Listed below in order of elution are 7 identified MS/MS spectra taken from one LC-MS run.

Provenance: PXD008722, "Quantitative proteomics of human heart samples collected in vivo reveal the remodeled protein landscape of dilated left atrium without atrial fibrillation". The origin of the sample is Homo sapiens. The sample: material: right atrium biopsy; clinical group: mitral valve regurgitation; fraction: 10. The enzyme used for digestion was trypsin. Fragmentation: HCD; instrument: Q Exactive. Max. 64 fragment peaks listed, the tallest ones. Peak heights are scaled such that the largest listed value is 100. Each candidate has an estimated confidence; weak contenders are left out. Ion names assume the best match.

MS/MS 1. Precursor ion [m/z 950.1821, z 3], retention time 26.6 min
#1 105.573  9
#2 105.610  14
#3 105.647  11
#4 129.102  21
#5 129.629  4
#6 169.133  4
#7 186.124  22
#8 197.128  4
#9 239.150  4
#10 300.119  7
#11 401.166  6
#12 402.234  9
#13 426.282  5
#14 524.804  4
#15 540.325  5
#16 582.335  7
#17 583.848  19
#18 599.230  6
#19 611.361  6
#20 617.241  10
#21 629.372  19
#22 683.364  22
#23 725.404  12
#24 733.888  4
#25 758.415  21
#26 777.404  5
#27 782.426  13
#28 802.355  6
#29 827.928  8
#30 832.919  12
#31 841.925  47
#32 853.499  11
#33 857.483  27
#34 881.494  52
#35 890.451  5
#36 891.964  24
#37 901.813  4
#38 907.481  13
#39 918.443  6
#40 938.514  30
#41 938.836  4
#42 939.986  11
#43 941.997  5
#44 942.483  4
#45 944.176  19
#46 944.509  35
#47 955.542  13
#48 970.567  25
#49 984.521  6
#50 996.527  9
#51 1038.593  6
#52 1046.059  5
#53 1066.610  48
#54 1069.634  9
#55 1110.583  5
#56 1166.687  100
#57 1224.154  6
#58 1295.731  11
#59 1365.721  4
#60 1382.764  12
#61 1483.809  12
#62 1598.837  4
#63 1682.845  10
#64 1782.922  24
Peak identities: y4 402.234, y6 629.372, y7 758.415, y8 857.483, y9 970.567, y10 1069.634, y11 1166.687, y11^2 583.848, y12 1295.731, y13 1382.764, y14 1483.809, y15 1598.837, y17 1782.922, y17^2 891.964, y19^2 984.521, b4 426.282, b5 540.325, b6 611.361, b7 725.404, b8 782.426, b9 881.494, b10 938.514, b11 1066.610, b12^2 582.335, b14 1365.721, b14^2 683.364, b15^2 733.888, b16^2 777.404, b17 1682.845, b17^2 841.925, b18^2 890.451, b19^2 939.986, b20^2 996.527, b21^2 1046.059, b22^2 1110.583, b24^2 1224.154, y1-18 129.102, b2-17 239.150, b11-18^2 524.804, b17-18^2 832.919, a9 853.499, precursor-18^3 944.176, precursor-17^3 944.509, int PV-28 169.133, int GK 186.124, int PV 197.128, int PSD 300.119, int PSDT 401.166, int PSDTSE 617.241
Possible peptides:
1. VRAVNANGVGKPSDTSEPVLVEARPGTK (confidence 0.99)
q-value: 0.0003; Stretches of unproven order: V1-V4, A23-R24, P25-K28

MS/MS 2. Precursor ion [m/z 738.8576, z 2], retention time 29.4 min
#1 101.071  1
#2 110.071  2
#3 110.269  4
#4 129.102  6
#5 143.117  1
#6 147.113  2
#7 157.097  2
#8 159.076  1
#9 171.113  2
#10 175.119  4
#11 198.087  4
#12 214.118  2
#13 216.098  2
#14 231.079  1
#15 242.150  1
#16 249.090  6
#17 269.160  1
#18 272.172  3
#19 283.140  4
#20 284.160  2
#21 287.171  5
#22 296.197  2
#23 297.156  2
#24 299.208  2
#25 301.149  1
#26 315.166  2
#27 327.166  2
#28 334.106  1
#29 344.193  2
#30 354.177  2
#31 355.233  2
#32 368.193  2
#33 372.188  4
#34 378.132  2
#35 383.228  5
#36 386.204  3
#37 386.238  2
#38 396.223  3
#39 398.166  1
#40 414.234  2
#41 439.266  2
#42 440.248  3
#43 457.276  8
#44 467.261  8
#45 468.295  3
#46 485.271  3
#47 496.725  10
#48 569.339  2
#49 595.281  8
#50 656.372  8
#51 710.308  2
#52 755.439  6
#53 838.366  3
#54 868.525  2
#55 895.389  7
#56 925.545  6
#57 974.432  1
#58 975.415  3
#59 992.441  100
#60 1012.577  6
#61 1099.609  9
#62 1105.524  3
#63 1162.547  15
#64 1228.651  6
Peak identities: y1 175.119, y4 595.281, y5 710.308, y7 838.366, y8 895.389, y9 992.441, y9^2 496.725, y10 1105.524, y11 1162.547, b2 159.076, b3 216.098, b4 315.166, b5 372.188, b6 485.271, y9-18 974.432, y9-17 975.415, b3-18 198.087, b4-18 297.156, b5-18 354.177, b6-18 467.261, a4 287.171, a5 344.193, a6 457.276, int GV-28 129.102, int GL-28 143.117, int GV 157.097, int GL 171.113, int GVG 214.118, int PGGA 283.140, int SGVG 301.149, int PGGAD 398.166, imm Q 101.071
Possible peptides:
1. ASGVGLPGGADYQER (confidence 0.99)
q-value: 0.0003; Stretches of unproven order: A1-S2, G9-A10, Y12-E14
Probable second peptide in the scan: M[Oxidation]TESSGLVSTPVPR [z=2] - b2 249.090, y2 272.172, b3 378.132, y4 468.295, y5 569.339, y6 656.372, y7 755.439, y8 868.525, y9 925.545, y10 1012.577, y11 1099.609, y12 1228.651

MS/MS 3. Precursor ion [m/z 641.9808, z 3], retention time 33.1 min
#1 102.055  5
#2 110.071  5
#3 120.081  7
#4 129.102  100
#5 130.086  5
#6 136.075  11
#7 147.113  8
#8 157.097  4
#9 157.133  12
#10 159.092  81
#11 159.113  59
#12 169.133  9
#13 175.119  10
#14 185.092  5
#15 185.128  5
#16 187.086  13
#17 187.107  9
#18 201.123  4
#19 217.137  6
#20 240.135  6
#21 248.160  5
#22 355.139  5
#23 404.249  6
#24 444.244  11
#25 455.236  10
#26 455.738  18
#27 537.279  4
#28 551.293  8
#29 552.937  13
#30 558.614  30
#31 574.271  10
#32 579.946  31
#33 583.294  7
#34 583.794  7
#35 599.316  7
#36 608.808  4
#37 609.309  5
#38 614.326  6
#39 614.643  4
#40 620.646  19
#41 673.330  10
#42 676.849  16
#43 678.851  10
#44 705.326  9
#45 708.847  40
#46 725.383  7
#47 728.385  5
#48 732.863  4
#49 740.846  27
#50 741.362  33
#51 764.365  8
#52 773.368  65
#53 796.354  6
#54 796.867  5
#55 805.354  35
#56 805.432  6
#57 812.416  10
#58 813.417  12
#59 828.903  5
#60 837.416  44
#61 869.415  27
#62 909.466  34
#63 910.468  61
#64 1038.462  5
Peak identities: y1 175.119, y9^2 583.294, y11^2 705.326, y12^2 740.846, y14^2 869.415, y14^3 579.946, b2 187.107, b4 444.244, y9-64^2 551.293, y11-64^2 673.330, y12-64^2 708.847, y14-64^2 837.416, a2 159.113, precursor-64^3 620.646, imm E 102.055, y9^2 iso1 583.794
Possible peptides:
1. SVKEAEDNIREM[Oxidation]LM[Oxidation]AR (confidence 0.90)
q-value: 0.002; Stretches of unproven order: S1-V2, K3-E4, E6-D7, N8-A15

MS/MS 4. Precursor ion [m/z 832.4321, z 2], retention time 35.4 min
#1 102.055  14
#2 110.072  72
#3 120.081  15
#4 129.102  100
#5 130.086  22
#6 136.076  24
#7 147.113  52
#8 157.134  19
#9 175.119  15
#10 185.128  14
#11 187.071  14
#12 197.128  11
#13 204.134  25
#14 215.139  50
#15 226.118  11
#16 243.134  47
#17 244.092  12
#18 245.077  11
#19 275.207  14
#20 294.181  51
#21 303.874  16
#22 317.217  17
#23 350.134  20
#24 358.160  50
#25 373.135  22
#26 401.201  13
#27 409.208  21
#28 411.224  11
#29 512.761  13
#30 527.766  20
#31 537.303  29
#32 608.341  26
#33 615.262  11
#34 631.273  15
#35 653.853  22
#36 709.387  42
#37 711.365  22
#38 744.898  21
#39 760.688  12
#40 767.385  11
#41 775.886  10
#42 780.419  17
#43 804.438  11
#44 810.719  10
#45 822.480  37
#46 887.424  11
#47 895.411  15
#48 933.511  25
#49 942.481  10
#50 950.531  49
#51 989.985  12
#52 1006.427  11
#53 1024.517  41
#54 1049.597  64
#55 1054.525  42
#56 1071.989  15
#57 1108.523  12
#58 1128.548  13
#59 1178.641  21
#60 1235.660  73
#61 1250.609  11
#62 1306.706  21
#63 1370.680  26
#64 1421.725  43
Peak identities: y1 147.113, y2 294.181, y3 409.208, y4 537.303, y5 608.341, y6 709.387, y8 950.531, y9 1049.597, y10 1178.641, y11 1235.660, y12 1306.706, y12^2 653.853, y13 1421.725, y13^2 711.365, y14^2 775.886, b2 243.134, b3 358.160, b6 615.262, b13 1370.680, y1-18 129.102, y1-17 130.086, y8-17 933.511, a2 215.139, int DA 187.071, int DAG 244.092, int ED 245.077, int EDAG 373.135, imm E 102.055, imm F 120.081
Possible peptides:
1. LEDAGEVQLTAKDFK (confidence 0.99)
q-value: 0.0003; Stretches of unproven order: Q8-L9

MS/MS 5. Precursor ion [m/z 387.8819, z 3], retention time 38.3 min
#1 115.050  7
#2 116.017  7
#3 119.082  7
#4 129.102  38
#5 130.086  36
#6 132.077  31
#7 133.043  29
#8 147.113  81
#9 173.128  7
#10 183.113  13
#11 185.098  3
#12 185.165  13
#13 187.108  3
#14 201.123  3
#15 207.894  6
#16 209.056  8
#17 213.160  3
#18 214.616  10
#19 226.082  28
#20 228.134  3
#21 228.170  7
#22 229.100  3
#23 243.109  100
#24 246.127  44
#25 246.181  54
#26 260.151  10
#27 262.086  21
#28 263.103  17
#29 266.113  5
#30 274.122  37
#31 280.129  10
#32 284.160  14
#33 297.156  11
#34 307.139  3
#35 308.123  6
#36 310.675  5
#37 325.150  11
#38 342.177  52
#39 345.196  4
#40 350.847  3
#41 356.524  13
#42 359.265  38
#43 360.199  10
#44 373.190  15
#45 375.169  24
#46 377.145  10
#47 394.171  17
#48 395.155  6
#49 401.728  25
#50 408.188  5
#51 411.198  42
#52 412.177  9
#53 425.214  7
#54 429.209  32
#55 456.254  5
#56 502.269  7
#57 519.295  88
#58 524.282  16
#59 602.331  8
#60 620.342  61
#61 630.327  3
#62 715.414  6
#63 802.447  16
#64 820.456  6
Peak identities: y1 147.113, y2 246.181, y3 359.265, y4 519.295, y4^2 260.151, y5 620.342, y5^2 310.675, y7 820.456, b2 243.109, b3 342.177, b4 429.209, y1-18 129.102, y1-17 130.086, y2-18 228.170, y4-17 502.269, y5-18 602.331, y6-18 715.414, y7-18 802.447, y7-18^2 401.728, b2-17 226.082, b3-17 325.150, b4-18 411.198, b4-17 412.177, b5-18 524.282, int SL-28 173.128, int SL-18 183.113, int LV-28 185.165, int VS 187.108, int SL 201.123, int LV 213.160, int QV 228.134, int C[Carbamidomethyl]L-28 246.127, int TC[Carbamidomethyl] 262.086, int C[Carbamidomethyl]L 274.122, int C[Carbamidomethyl]LV 373.190, int LTC[Carbamidomethyl] 375.169, imm C(cam) 133.043
Possible peptides:
1. NQVSLTC[Carbamidomethyl]LVK (confidence 0.99)
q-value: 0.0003; Stretches of unproven order: N1-Q2

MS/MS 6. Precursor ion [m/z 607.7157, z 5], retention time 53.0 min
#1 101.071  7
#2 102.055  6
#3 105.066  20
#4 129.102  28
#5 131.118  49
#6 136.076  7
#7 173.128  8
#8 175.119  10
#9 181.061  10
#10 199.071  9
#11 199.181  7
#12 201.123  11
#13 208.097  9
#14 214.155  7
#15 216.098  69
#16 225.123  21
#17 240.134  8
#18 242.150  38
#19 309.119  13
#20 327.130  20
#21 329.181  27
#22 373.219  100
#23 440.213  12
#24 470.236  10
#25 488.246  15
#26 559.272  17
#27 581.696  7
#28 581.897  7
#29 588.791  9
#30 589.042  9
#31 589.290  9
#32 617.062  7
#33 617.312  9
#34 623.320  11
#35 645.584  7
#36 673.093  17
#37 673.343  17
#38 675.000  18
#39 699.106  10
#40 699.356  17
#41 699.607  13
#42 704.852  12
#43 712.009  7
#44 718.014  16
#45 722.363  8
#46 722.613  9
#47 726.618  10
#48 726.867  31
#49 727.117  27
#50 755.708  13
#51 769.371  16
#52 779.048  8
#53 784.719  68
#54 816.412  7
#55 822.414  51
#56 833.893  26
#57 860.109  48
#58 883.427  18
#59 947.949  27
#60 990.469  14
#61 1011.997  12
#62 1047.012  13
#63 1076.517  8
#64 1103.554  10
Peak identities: y1 175.119, y3 373.219, y4 488.246, y9^2 559.272, y10^2 623.320, y11^2 704.852, y11^3 470.236, y12^2 769.371, y13^2 833.893, y14^2 883.427, y14^3 589.290, y15^2 947.949, y16^2 1011.997, y16^3 675.000, y17^2 1076.517, y17^3 718.014, y18^3 755.708, y19^3 784.719, y20^3 822.414, y21^3 860.109, b2 242.150, b3 329.181, b2-17 225.123, b4-17 440.213, a2 214.155, int LS-28 173.128, int LS 201.123, int QS 216.098, imm Q 101.071, imm E 102.055, imm Y 136.076
Possible peptides:
1. LQSQLLSLEKEVEEYKNFRPDDPTR (confidence 0.99)
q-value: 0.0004; Stretches of unproven order: L1-Q2, N17-D21, P23-T24

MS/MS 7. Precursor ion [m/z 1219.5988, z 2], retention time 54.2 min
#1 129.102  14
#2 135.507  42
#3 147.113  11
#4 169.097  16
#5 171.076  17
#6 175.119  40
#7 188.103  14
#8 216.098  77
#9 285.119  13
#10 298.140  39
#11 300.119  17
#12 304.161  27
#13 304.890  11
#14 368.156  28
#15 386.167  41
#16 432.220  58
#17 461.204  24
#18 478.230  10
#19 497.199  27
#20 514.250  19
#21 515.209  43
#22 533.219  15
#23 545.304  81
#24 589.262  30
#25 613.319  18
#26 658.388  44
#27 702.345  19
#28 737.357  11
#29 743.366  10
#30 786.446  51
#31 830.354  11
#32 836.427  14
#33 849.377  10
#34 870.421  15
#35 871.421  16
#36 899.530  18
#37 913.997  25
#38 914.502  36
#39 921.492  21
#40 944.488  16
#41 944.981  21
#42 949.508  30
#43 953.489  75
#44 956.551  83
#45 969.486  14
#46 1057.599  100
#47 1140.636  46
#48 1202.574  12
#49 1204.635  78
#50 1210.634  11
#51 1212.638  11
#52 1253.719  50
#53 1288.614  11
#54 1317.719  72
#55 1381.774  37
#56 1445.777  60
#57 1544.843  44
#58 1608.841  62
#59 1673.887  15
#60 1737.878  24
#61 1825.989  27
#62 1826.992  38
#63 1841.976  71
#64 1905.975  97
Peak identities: y1 175.119, y2 304.161, y3 432.220, y4 545.304, y5 658.388, y6 786.446, y7 899.530, y8 956.551, y9 1057.599, y10 1204.635, y11 1317.719, y12 1445.777, y13 1608.841, y14 1737.878, y16 1905.975, y16^2 953.489, b2 216.098, b5 533.219, b8 830.354, y10-64 1140.636, y11-64 1253.719, y12-64 1381.774, y13-64 1544.843, y14-64 1673.887, y16-64 1841.976, y16-64^2 921.492, y16-18^2 944.488, y16-17^2 944.981, b3-18 285.119, b4-18 386.167, b5-18 515.209, a2 188.103, int PA 169.097, int EPA 298.140, int PAEY 461.204, int PAEYQ 589.262, int PAEYQL 702.345
Possible peptides:
1. NTSTEPAEYQLM[Oxidation]TGLQILQER (confidence 0.99)
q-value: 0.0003; Stretches of unproven order: N1-T2, S3-E5, P6-A7